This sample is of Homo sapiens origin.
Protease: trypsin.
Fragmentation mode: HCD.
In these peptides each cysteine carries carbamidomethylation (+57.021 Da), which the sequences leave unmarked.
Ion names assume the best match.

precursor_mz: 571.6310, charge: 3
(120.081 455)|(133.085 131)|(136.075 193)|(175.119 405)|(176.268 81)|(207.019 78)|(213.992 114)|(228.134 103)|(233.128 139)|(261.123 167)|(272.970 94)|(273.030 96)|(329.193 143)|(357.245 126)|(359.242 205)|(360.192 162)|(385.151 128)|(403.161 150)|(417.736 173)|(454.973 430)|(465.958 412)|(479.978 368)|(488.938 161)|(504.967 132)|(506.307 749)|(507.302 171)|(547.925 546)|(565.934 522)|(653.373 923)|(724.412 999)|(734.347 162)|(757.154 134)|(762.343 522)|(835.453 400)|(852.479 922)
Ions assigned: 120.081 = Imm-F | 136.075 = Imm-Y | 175.119 = y1 | 228.134 = internal VQ | 233.128 = internal PY-CO | 261.123 = internal PY | 359.242 = y3 | 360.192 = internal VPY | 385.151 = b3-H2O | 403.161 = b3 | 506.307 = y4 | 653.373 = y5 | 724.412 = y6 | 734.347 = a6 | 762.343 = b6 | 835.453 = y7-NH3 | 852.479 = y7
Proposed peptide: WSEVPYVQAFFALR [secure]
Formula: C84H117N19O20 | Theoretical neutral mass: 1711.8722 Da | Organism: Homo sapiens | Measured neutral mass: 1711.871 Da